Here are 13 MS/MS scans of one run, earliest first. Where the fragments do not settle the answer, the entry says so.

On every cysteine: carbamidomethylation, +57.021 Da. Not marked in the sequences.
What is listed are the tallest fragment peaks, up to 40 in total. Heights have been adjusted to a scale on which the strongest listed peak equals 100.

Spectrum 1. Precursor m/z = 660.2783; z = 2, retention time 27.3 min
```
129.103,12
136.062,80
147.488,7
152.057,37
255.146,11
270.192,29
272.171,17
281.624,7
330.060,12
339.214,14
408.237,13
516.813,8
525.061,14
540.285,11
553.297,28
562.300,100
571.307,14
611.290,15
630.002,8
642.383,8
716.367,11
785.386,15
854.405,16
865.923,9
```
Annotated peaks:
272.17,y2
270.19,b2
255.15,y2-NH3
540.29,y5-H3PO4
785.39,y8-H3PO4
339.21,b3-H3PO4
611.29,prec-H3PO4²⁺
Suggested sequence: RLS(+79.97)STGGQT(+79.97)PR (confidence 0.50); else RLS(+79.97)S(+79.97)TGGQTPR (confidence 0.35)
Same sequence; the site is what is uncertain.
From protein: Protein IWS1 homolog (Iws1, Q8C1D8)
Measured neutral mass: 1318.542 Da

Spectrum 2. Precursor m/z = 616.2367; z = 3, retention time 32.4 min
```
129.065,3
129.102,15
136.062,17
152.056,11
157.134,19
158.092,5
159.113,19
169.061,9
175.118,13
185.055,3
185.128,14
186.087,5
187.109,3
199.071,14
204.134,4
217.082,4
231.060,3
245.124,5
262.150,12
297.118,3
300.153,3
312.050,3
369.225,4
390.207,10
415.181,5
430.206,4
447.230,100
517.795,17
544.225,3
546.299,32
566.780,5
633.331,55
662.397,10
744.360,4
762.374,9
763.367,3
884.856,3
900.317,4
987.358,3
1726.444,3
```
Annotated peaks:
175.12,y1
262.15,y2
390.21,y3
447.23,y4
546.30,y5
633.33,y6
762.37,y7
185.13,b2
300.15,b3
415.18,b4
544.23,b5
158.09,y1-NH3
245.12,y2-NH3
430.21,y4-NH3
744.36,y7-H2O
900.32,b9-H3PO4
987.36,b10-H3PO4
157.13,a2
159.11,int SV-CO
186.09,int GQ
187.11,int SV
199.07,int SE-H2O
217.08,int SE
231.06,int DD
Suggested sequence: LADDEGDS(+79.97)DSESVGQSR (confidence 0.80); else LADDEGDSDS(+79.97)ESVGQSR (confidence 0.15)
Same sequence; the site is what is uncertain.
From protein: Tyrosine-protein kinase BAZ1B (Baz1b, Q9Z277)
Measured neutral mass: 1845.688 Da

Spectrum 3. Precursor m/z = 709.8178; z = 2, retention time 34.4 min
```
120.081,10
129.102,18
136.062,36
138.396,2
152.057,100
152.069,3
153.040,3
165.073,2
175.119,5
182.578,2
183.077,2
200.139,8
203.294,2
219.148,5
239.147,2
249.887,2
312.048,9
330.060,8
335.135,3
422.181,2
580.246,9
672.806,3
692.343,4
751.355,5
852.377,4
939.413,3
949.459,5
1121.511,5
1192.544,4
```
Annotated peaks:
175.12,y1
692.34,y5
852.38,y6
939.41,y7
200.14,b2
1121.51,y9-H3PO4
1192.54,y10-H3PO4
120.08,imm(F)
Suggested sequence: KAS(+79.97)LSCFQNQR (confidence 0.95)
Intensity explained: 16%
Backbone bonds with an ion: 5 of 10
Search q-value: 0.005
From protein: SWI/SNF-related matrix-associated actin-dependent regulator of chromatin subfamily A containing DEAD/H box 1 (Smarcad1, Q04692)
Measured neutral mass: 1417.621 Da

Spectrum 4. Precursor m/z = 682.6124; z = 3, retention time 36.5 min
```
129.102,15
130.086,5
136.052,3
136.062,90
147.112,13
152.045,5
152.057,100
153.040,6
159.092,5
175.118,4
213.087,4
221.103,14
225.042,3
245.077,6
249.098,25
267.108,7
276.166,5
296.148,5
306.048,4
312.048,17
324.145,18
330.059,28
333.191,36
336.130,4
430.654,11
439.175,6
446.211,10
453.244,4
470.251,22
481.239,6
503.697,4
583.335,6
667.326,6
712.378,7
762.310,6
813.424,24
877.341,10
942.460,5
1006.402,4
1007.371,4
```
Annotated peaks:
147.11,y1
333.19,y2
470.25,y3
583.34,y4
712.38,y5
813.42,y6
942.46,y7
249.10,b2
336.13,b3
430.65,b7²⁺
129.10,y1-H2O
130.09,y1-NH3
446.21,b4-H2O
324.15,b6-H3PO4²⁺
762.31,b7-H3PO4
877.34,b8-H3PO4
439.18,b8-H3PO4²⁺
503.70,b9-H3PO4²⁺
221.10,a2
245.08,int DE
481.24,int TEIH
159.09,imm(W)
Suggested sequence: (-17.03)-QHSKS(+79.97)NDDEETEIHWK (confidence 0.85); else (-17.03)-QHS(+79.97)KSNDDEETEIHWK (confidence 0.10)
Same sequence; the site is what is uncertain.
Intensity explained: 46%
Backbone bonds with an ion: 10 of 15
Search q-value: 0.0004
From protein: Protein TASOR (Tasor, Q69ZR9)
Measured neutral mass: 2044.815 Da

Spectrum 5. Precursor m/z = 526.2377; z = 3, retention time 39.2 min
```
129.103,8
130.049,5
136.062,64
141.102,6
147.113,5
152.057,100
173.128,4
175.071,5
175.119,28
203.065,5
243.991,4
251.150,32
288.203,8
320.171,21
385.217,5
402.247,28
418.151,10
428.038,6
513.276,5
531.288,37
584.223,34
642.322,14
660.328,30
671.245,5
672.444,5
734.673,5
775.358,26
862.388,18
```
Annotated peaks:
175.12,y1
288.20,y2
402.25,y3
531.29,y4
660.33,y5
775.36,y6
862.39,y7
251.15,b2
418.15,b3
385.22,y3-NH3
513.28,y4-H2O
642.32,y5-H2O
320.17,b3-H3PO4
584.22,b5-H2O
175.07,int SD-CO
203.07,int SD
Suggested sequence: LHS(+79.97)PSLSDEENLR (confidence 0.99)
Intensity explained: 58%
Backbone bonds with an ion: 9 of 12
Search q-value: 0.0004
From protein: 6-pyruvoyl tetrahydrobiopterin synthase (Pts, Q9R1Z7)
Measured neutral mass: 1575.691 Da

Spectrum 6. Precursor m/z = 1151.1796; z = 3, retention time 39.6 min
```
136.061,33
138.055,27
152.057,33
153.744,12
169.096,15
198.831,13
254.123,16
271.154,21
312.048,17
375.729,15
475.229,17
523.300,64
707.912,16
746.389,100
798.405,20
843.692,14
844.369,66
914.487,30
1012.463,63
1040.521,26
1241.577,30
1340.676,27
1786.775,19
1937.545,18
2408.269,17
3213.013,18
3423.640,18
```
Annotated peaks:
523.30,y5
844.37,y8
1012.46,y10
271.15,b2
798.41,b7
1040.52,b9
1241.58,b11
1340.68,b12
746.39,y8-H3PO4
914.49,y10-H3PO4
254.12,b2-NH3
169.10,int PA
Suggested sequence: NRPETSLNQSNVTTEDMYTNGSPAPGS(+79.97)PAHAK (confidence 0.90)
Intensity explained: 63%
Backbone bonds with an ion: 8 of 31
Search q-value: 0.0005
From protein: 55 kDa erythrocyte membrane protein (Mpp1, P70290)
Measured neutral mass: 3450.517 Da

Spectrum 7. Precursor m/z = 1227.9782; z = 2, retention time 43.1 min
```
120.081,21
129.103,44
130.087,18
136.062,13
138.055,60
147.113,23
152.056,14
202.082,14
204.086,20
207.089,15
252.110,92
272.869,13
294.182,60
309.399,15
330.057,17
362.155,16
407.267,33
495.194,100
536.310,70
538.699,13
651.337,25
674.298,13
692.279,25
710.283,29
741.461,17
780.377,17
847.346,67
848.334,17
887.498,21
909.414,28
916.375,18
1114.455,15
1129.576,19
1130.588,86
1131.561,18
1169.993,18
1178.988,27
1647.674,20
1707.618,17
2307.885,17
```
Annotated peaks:
147.11,y1
294.18,y2
407.27,y3
536.31,y4
651.34,y5
780.38,y6
909.41,y7
252.11,b2
495.19,b4
710.28,b6
847.35,b7
129.10,y1-H2O
130.09,y1-NH3
362.16,b3-H2O
692.28,b6-H2O
1178.99,prec-H3PO4²⁺
120.08,imm(F)
Suggested sequence: HNQDSQHCS(+79.97)LSGDEEDELFK (confidence 0.85); else HNQDSQHCSLS(+79.97)GDEEDELFK (confidence 0.15)
Same sequence; the site is what is uncertain.
Intensity explained: 59%
Backbone bonds with an ion: 11 of 19
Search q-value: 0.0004
From protein: FK506-binding protein 15 (Fkbp15, Q6P9Q6)
Measured neutral mass: 2453.942 Da

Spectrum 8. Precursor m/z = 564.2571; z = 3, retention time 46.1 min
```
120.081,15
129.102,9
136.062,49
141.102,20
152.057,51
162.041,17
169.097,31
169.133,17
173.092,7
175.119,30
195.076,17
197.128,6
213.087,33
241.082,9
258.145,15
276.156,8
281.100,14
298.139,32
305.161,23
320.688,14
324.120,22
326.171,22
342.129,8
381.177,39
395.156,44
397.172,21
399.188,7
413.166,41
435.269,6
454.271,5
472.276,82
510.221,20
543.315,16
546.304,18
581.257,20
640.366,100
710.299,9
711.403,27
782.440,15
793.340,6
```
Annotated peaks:
276.16,y2
472.28,y4
543.32,y5
640.37,y6
320.69,y6²⁺
711.40,y7
782.44,y8
129.10,y1-H2O
258.15,y2-H2O
241.08,b2-H3PO4
342.13,b3-H3PO4
413.17,b4-H3PO4
510.22,b5-H3PO4
581.26,b6-H3PO4
710.30,b7-H3PO4
141.10,int AP-CO
169.10,int AP
169.13,int PV-CO
173.09,int TA
197.13,int PV
298.14,int PAE
326.17,int PVE
399.19,int ETAP
Suggested sequence: (+42.01)-S(+79.97)ETAPAETAAPAPVEK (confidence 0.70); else (+42.01)-SET(+79.97)APAETAAPAPVEK (confidence 0.30)
Same sequence; the site is what is uncertain.
Measured neutral mass: 1689.749 Da

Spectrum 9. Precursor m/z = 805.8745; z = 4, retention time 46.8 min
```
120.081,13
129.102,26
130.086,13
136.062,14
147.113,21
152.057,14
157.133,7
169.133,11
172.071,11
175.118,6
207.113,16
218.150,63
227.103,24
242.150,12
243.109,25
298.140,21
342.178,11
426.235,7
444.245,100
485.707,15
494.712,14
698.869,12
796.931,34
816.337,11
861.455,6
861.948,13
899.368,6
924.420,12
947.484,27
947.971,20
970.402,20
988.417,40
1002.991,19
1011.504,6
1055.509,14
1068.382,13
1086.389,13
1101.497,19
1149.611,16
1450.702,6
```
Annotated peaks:
147.11,y1
218.15,y2
444.25,y4
698.87,y12²⁺
796.93,y14²⁺
861.46,y15²⁺
947.48,y17²⁺
1011.50,y18²⁺
1086.39,b9
129.10,y1-H2O
130.09,y1-NH3
426.24,y4-H2O
1002.99,y18-NH3²⁺
816.34,b7-H3PO4
988.42,b9-H3PO4
1068.38,b9-H2O
494.71,b9-H3PO4²⁺
1101.50,b10-H3PO4
207.11,a2
227.10,int EP
242.15,int IQ
298.14,int PEA
120.08,imm(F)
Suggested sequence: SFS(+79.97)M(+15.99)HDLTAIQGDEPVGHRPYQTLPEAK (confidence 0.50); else S(+79.97)FSM(+15.99)HDLTAIQGDEPVGHRPYQTLPEAK (confidence 0.40)
Same sequence; the site is what is uncertain.
From protein: Receptor expression-enhancing protein 3 (Reep3, Q99KK1)
Measured neutral mass: 3219.469 Da

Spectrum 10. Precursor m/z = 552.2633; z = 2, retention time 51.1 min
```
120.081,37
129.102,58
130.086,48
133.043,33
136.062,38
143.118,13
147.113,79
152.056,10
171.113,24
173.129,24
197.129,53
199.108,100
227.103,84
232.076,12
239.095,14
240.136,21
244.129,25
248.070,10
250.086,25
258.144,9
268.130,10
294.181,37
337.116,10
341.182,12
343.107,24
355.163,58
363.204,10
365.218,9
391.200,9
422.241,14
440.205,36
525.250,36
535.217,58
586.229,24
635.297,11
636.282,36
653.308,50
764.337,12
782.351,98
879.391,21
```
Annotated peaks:
147.11,y1
294.18,y2
365.22,y3
525.25,y4
653.31,y5
782.35,y6
440.21,y7²⁺
129.10,y1-H2O
130.09,y1-NH3
636.28,y5-NH3
764.34,y6-H2O
197.13,a2
199.11,int PE-CO
227.10,int PE
232.08,int CA
355.16,int PEQ
586.23,int PEQCA
120.08,imm(F)
133.04,imm(C(cam))
Suggested sequence: (-17.03)-QLPEQCAFK (confidence 0.99)
Intensity explained: 70%
Backbone bonds with an ion: 7 of 8
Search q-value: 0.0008
Measured neutral mass: 1102.512 Da

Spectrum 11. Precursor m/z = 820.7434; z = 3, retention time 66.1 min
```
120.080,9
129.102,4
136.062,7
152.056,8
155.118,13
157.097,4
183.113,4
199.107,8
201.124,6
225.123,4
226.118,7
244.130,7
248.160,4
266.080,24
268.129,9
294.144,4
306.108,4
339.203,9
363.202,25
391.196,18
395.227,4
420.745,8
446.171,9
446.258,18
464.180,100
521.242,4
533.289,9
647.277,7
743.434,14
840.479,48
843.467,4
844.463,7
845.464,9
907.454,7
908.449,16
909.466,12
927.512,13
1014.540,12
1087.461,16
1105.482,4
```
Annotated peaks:
248.16,y2
446.26,y4
533.29,y5
743.43,y7
840.48,y8
420.75,y8²⁺
927.51,y9
1014.54,y10
199.11,b2
647.28,b6
1105.48,b10
129.10,y1-H2O
268.13,b3-H3PO4
1087.46,b10-H2O
395.23,int SPPL
Suggested sequence: TPS(+79.97)PLALEDTVELSSPPLSPTTK (confidence 0.95)
Intensity explained: 36%
Backbone bonds with an ion: 10 of 22
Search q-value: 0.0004
From protein: Lymphocyte-specific protein 1 (Lsp1, P19973)
Measured neutral mass: 2459.208 Da

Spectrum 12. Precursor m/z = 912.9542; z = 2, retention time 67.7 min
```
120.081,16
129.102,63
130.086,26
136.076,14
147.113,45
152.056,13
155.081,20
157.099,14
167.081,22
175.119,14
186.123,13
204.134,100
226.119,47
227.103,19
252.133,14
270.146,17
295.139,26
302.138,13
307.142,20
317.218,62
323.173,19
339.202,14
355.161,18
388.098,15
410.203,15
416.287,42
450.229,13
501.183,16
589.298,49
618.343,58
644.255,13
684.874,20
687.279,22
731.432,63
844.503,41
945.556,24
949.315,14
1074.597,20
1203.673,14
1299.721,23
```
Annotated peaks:
147.11,y1
204.13,y2
317.22,y3
416.29,y4
618.34,y6
731.43,y7
844.50,y8
945.56,y9
1074.60,y10
1299.72,y12
129.10,y1-H2O
130.09,y1-NH3
186.12,y2-H2O
684.87,y13-H3PO4²⁺
270.15,b3-H2O
226.12,int PQ
355.16,int PQE
Suggested sequence: LSSAS(+79.97)PQETIISDVLGK (confidence 0.95)
Intensity explained: 62%
Backbone bonds with an ion: 10 of 16
From protein: Centriolar coiled-coil protein of 110 kDa (Ccp110, Q7TSH4)
Measured neutral mass: 1823.894 Da

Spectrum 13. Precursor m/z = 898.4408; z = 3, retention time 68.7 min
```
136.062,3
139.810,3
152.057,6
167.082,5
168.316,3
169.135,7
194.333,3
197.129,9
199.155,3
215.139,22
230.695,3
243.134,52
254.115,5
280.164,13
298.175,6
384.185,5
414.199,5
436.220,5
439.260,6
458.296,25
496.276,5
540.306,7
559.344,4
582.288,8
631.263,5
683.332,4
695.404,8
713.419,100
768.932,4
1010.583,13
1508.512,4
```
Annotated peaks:
458.30,y4
559.34,y5
713.42,y7
1010.58,y10
243.13,b2
695.40,y7-H2O
540.31,y11-H3PO4²⁺
215.14,a2
169.14,int PV-CO
197.13,int PV
280.16,int PSI-H2O
298.18,int PSI
414.20,int PTSQ
Suggested sequence: IEIPVT(+79.97)PTSQSVPSS(+79.97)PSIPGTPTLK (confidence 0.30); else IEIPVTPTSQS(+79.97)VPSS(+79.97)PSIPGTPTLK (confidence 0.30); else IEIPVTPTS(+79.97)QSVPSS(+79.97)PSIPGTPTLK (confidence 0.10); else IEIPVTPTSQSVPS(+79.97)S(+79.97)PSIPGTPTLK (confidence 0.05)
Same sequence; the site is what is uncertain.
Measured neutral mass: 2692.301 Da

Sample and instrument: The biological material was derived from Mus musculus. Sample details: material: CD11b+ myeloid bone marrow cells; genotype: Ptpn11 D61G heterozygous; time: 2 h; medium: serum-free medium; extract: TiO2-enriched phosphopeptides. The protease used was trypsin. Measured on Q Exactive.